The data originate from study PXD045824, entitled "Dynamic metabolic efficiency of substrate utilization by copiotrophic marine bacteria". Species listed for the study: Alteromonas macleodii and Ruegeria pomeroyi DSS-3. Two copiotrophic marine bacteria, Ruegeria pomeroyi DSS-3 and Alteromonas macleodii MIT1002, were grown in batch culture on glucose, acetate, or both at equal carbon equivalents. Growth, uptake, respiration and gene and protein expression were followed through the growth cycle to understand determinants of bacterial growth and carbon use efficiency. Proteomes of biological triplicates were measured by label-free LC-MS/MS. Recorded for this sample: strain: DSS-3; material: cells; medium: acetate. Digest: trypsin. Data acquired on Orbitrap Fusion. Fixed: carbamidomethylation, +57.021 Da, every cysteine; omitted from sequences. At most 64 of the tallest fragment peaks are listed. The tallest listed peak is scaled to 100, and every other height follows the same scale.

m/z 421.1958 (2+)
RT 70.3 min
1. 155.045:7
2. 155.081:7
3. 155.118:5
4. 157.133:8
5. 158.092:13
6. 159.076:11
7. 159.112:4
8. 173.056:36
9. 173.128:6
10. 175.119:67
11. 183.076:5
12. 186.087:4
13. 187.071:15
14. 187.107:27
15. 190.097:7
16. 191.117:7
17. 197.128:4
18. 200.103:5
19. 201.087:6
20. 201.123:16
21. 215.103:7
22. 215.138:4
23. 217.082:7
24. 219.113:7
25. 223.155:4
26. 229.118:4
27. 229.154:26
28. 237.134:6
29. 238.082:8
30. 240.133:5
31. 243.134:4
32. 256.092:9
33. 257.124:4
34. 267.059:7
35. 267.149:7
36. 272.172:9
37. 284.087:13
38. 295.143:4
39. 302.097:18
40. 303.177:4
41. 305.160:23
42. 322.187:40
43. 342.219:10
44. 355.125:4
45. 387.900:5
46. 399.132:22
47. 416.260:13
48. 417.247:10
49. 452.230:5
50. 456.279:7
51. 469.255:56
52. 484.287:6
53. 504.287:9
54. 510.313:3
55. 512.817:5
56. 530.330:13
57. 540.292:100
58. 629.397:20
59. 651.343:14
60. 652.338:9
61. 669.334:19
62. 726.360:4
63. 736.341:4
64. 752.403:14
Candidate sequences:
1) DGEAFFR, probability 99%
Mods: none; Error: +0.5 ppm; Matched intensity: 56%; Species: Ruegeria pomeroyi; Observed mass: 840.377 Da; Residues whose order the peaks leave open: none
Annotation: b2-H2O+ (155.05), y1-NH3+ (158.09), GE-CO internal (159.08), b2+ (173.06), y1+ (175.12), EA-H2O internal (183.08), GE internal (187.07), AF-CO internal (191.12), EA internal (201.09), AF internal (219.11), FF-CO internal (267.15), b3-H2O+ (284.09), FF internal (295.14), b3+ (302.10), y2-NH3+ (305.16), y2+ (322.19), b4-H2O+ (355.13), y3-NH3+ (452.23), y3+ (469.26), y4+ (540.29), y5+ (669.33), y6+ (726.36)